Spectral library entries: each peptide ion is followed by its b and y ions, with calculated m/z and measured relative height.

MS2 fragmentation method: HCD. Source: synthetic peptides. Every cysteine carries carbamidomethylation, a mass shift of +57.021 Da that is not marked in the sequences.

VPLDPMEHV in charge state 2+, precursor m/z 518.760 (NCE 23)
```text
118.086 (2) = y1
197.128 (9) = b2
255.145 (3) = y2
306.644 (1) = y5(2+)
310.213 (3) = b3
425.239 (11) = b4
460.221 (10) = b8(2+)
469.226 (100) = y8(2+)
612.281 (20) = y5
727.308 (11) = y6
782.375 (3) = b7
840.392 (17) = y7
937.445 (7) = y8
```

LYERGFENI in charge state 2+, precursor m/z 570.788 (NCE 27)
```text
132.102 (27) = y1
246.145 (34) = y2
277.155 (27) = b2
406.197 (4) = b3
448.219 (4) = b7(2+)
505.241 (18) = b8(2+)
562.298 (16) = b4
766.388 (23) = b6
864.421 (52) = y7
895.431 (100) = b7
1009.474 (84) = b8
1027.484 (34) = y8
```

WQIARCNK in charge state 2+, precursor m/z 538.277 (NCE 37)
```text
147.113 (96) = y1
315.145 (28) = b2
445.237 (9) = y7(2+)
577.287 (14) = y4
648.325 (36) = y5
761.409 (100) = y6
889.467 (45) = y7
929.441 (14) = b7
```

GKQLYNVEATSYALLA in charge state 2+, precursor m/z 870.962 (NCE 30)
```text
186.124 (49) = b2
203.139 (100) = y2
314.182 (12) = b3
316.223 (14) = y3
387.260 (3) = y4
427.266 (27) = b4
502.264 (7) = b9(2+)
550.324 (3) = y5
552.788 (7) = b10(2+)
590.330 (30) = b5
596.304 (10) = b11(2+)
677.836 (14) = b12(2+)
704.373 (42) = b6
713.354 (33) = b13(2+)
738.403 (4) = y7
769.896 (12) = b14(2+)
803.441 (32) = b7
826.438 (4) = b15(2+)
932.484 (22) = b8
938.483 (4) = y9
1003.521 (19) = b9
1104.568 (15) = b10
1191.600 (27) = b11
1354.664 (14) = b12
1425.701 (58) = b13
1538.785 (25) = b14
```

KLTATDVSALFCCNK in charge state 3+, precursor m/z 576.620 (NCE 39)
```text
131.081 (11) = y2(2+)
147.113 (27) = y1
242.186 (13) = b2
261.156 (47) = y2
291.112 (2) = y4(2+)
343.234 (11) = b3
364.646 (8) = y5(2+)
365.211 (2) = b7(2+)
408.727 (2) = b8(2+)
414.271 (13) = b4
421.186 (74) = y3
515.319 (11) = b5
581.217 (100) = y4
630.346 (95) = b6
728.285 (89) = y5
729.414 (18) = b7
816.446 (11) = b8
841.370 (24) = y6
887.483 (21) = b9
912.407 (12) = y7
999.439 (8) = y8
1000.567 (2) = b10
```

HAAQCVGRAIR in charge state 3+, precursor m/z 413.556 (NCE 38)
```text
175.119 (63) = y1
204.603 (3) = b4(2+)
209.103 (50) = b2
280.140 (7) = b3
286.685 (3) = y5(2+)
288.203 (6) = y2
336.219 (5) = y6(2+)
359.240 (16) = y3
408.199 (13) = b4
416.235 (7) = y7(2+)
440.714 (3) = b8(2+)
480.264 (15) = y8(2+)
515.341 (3) = y4
515.782 (62) = y9(2+)
551.301 (100) = y10(2+)
568.230 (5) = b5
572.363 (4) = y5
671.431 (3) = y6
831.462 (4) = y7
```

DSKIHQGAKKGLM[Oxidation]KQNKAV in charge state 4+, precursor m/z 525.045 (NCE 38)
```text
118.086 (82) = y1
189.123 (100) = y2
203.066 (33) = b2
216.134 (56) = y4(2+)
291.156 (34) = b5(2+)
317.218 (23) = y3
331.161 (38) = b3
344.211 (9) = y6(2+)
355.185 (27) = b6(2+)
383.696 (9) = b7(2+)
417.729 (8) = y7(2+)
431.261 (21) = y4
444.245 (79) = b4
474.271 (14) = y8(2+)
483.262 (12) = b9(2+)
502.781 (10) = y9(2+)
506.292 (12) = y14(3+)
513.621 (23) = b14(3+)
547.309 (26) = b10(2+)
551.979 (54) = y15(3+)
559.320 (22) = y5
566.829 (15) = y10(2+)
581.304 (92) = b5
589.673 (43) = y16(3+)
594.321 (17) = b16(3+)
632.362 (42) = b12(2+)
637.019 (13) = b17(3+)
660.698 (12) = b18(3+)
661.382 (22) = y18(3+)
666.395 (13) = y12(2+)
687.415 (35) = y6
694.906 (35) = y13(2+)
758.935 (33) = y14(2+)
827.464 (15) = y15(2+)
965.516 (9) = b9
```

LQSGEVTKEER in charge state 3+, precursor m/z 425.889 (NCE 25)
```text
175.119 (1) = y1
242.150 (11) = b2
304.162 (5) = y2
331.677 (1) = y5(2+)
381.211 (3) = y6(2+)
433.204 (2) = y3
445.733 (1) = y7(2+)
474.243 (6) = y8(2+)
517.759 (100) = y9(2+)
561.299 (3) = y4
581.789 (22) = y10(2+)
662.347 (6) = y5
761.415 (2) = y6
```